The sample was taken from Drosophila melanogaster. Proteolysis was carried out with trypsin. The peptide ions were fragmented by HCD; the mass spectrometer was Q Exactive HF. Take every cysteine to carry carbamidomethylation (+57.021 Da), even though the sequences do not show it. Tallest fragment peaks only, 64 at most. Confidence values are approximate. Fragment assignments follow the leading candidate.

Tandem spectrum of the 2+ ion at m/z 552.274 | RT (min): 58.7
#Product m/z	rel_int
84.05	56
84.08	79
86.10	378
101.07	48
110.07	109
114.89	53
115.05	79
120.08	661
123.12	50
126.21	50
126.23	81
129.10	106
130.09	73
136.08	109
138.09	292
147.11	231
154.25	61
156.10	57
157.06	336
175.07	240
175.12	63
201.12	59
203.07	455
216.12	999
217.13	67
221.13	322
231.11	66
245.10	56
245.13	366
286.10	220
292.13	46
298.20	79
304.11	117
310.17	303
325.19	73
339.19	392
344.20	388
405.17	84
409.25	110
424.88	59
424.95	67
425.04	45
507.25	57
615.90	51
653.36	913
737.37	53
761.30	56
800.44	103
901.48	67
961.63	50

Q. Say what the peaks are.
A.
  84.08 immonium K-NH3
  120.08 immonium F
  129.10 y1-H2O
  130.09 y1-NH3
  136.08 immonium Y
  147.11 y1
  175.07 a2
  203.07 b2
  217.13 internal FP-CO
  245.13 internal FP
  286.10 b3-H2O
  304.11 b3
  310.17 y2
  344.20 internal PFV
  409.25 y3
  653.36 y5
  800.44 y6
  901.48 y7

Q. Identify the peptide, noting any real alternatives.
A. SDTFPFVYK, very high

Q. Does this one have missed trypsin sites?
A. None were missed.

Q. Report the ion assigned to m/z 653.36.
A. Ion y5 is the peak at m/z 653.36: the last 5 residues (PFVYK), charge 1+.

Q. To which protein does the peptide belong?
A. NADH dehydrogenase [ubiquinone] 1 beta subcomplex subunit 7 (ND-B18, Q9VXZ0), residues 69 to 77.

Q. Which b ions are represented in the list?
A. b2 and b3.